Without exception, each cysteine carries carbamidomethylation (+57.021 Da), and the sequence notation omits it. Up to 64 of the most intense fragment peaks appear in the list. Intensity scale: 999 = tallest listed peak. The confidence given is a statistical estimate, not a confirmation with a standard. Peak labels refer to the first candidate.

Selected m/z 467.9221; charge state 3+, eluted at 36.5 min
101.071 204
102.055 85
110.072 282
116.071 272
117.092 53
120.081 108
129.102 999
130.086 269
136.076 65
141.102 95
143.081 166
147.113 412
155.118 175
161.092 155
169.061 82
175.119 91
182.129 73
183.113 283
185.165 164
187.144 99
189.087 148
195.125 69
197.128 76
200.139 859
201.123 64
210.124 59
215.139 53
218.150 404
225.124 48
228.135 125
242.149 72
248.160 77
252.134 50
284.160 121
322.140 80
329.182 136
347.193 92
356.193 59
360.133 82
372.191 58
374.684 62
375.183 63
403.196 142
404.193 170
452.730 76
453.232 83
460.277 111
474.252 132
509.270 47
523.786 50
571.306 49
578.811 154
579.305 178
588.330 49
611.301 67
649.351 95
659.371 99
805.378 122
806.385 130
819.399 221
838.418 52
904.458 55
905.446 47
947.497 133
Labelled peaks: y1 (147.11) | y2 (218.15) | y3 (347.19) | y4 (460.28) | y5 (588.33) | y6 (659.37) | y7 (819.40) | y8 (947.50) | y8++ (474.25) | y9++ (523.79) | b2 (228.14) | b3 (356.19) | y1-H2O (129.10) | y1-NH3 (130.09) | y2-NH3 (201.12) | y3-H2O (329.18) | y5-NH3 (571.31) | y10-H2O++ (578.81) | y10-NH3++ (579.31) | b2-H2O (210.12) | a2 (200.14) | int(LQ) (242.15) | int(CAQ) (360.13) | immonium Q (101.07) | immonium E (102.06)
Peptide: NLQVKCAQIEAK
Match confidence: confident
Precursor mass error: -0.1 ppm; Bond coverage: 10 of 11; Organism: Homo sapiens; Observed mass: 1400.744 Da

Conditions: The sample originates from Homo sapiens. Recorded for this sample: material: cells; extract: streptavidin-enriched probe-labelled cysteine peptides; method: light/heavy isotopic azido-biotin labelling, quantification. The peptides come from proteins digested with trypsin. Ions fragmented via HCD.